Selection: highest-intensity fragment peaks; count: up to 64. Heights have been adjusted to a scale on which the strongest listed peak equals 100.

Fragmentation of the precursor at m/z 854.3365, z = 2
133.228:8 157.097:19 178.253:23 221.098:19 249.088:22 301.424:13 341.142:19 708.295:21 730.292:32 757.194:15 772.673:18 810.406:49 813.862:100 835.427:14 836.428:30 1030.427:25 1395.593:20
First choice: M(+15.99)TPSNMDDNTSGFM(+15.99)K
Confidence: uncertain, 50%
Not ruled out: M(+15.99)TPSNM(+15.99)DDNTSGFMK (outside chance, 10%)
Precursor neutral mass: 1706.658 Da
Labelled peaks under the best match:
133.228 8 ?
157.097 19 ?
178.253 23 ?
221.098 19 a2+
249.088 22 b2+
301.424 13 ?
341.142 19 ?
708.295 21 ?
730.292 32 y13++
757.194 15 ?
772.673 18 ?
810.406 49 ?
813.862 100 ?
835.427 14 ?
836.428 30 ?
1030.427 25 y9+
1395.593 20 y13-CH4SO+

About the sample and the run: Experimental condition: organism: Saccharomyces cerevisiae. enzyme=trypsin. Note that fragmentation was by HCD.